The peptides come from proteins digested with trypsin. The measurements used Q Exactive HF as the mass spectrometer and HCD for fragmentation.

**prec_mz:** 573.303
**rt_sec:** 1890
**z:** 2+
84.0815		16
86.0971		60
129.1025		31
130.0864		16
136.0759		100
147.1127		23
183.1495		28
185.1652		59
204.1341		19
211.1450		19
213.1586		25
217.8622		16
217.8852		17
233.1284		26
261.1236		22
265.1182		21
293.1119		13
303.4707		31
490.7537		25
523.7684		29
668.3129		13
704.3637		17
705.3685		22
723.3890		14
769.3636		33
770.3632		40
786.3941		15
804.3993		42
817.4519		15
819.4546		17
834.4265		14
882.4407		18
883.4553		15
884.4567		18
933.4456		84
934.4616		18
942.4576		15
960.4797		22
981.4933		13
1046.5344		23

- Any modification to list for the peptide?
  Modifications to report: none.

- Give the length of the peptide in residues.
  9 residues.

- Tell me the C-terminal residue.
  K, lysine.

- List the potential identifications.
  VLEWREEGK (0.99)

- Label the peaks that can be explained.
  * 933.4456 = y7
* 86.0971 = Imm-L/I
* 185.1652 = a2
* 804.3993 = y6
* 129.1025 = y1-H2O
* 523.7684 = y8++
* 213.1586 = b2
* 1046.5344 = y8
* 147.1127 = y1
* 204.1341 = y2
* 84.0815 = Imm-K-NH3
* 130.0864 = y1-NH3
* 942.4576 = b7
* 786.3941 = y6-H2O
* 981.4933 = b8-H2O

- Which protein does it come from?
  RuvB-like helicase 2 (rept, Q9V3K3), residues 276 to 284.

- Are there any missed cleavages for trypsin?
  1 altogether: after R5.

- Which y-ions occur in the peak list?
  y1, y2, y6, y7 and y8.